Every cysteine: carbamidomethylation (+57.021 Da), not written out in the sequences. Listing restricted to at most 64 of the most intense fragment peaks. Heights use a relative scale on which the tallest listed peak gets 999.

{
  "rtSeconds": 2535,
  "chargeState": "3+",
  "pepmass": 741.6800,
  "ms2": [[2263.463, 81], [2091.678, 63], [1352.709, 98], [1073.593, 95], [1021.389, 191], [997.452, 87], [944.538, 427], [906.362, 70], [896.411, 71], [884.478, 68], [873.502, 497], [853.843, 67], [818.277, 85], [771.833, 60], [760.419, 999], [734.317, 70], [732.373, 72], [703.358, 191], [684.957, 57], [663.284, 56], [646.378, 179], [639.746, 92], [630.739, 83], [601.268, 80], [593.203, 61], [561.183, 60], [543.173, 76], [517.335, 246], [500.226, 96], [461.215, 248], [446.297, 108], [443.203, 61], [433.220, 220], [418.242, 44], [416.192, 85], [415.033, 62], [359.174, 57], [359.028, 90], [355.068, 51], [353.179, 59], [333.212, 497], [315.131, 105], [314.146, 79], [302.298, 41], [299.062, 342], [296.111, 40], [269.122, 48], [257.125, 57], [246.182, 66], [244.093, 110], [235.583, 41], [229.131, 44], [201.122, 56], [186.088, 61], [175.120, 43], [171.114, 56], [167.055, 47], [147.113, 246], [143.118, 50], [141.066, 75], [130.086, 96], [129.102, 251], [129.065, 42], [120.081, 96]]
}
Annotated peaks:
m/z 147.113: y1 +K
m/z 246.182: y2 +V
m/z 333.212: y3 +S
m/z 446.297: y4 +I
m/z 517.335: y5 +A
m/z 646.378: y6 +E
m/z 760.419: y7 +N
m/z 873.502: y8 +I
m/z 944.538: y9 +A
m/z 1073.593: y10 +E
m/z 129.065: b2 +AG
m/z 186.088: b3 +G
m/z 257.125: b4 +A
m/z 314.146: b5 +G
m/z 461.215: b6 +F
m/z 734.317: b9 +GTD
m/z 906.362: b11 +GD
m/z 1021.389: b12 +D
m/z 129.102: y1-H2O
m/z 130.086: y1-NH3
m/z 443.203: b6-H2O
m/z 500.226: b7-H2O
m/z 601.268: b8-H2O
m/z 229.131: a4
m/z 433.220: a6
m/z 201.122: int IS
m/z 244.093: int DQ
m/z 315.131: int NEA
m/z 120.081: Imm-F
Rank 1: AGGAGFGTDGDDQEAINEAISVK as its M+1 isotope
Certainty: 0.90
PTMs: none
Molecular formula: C92H144N26O38
Calculated monoisotopic mass: 2221.0135 Da
Bonds covered: 18 of 22
Source protein: NAD-dependent protein deacetylase sirtuin-1 (SIRT1, Q96EB6)
Protein positions: 712-734
Organism: Homo sapiens

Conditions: Sample from Homo sapiens. Peptides were generated by digestion with trypsin. The spectra were recorded with HCD fragmentation.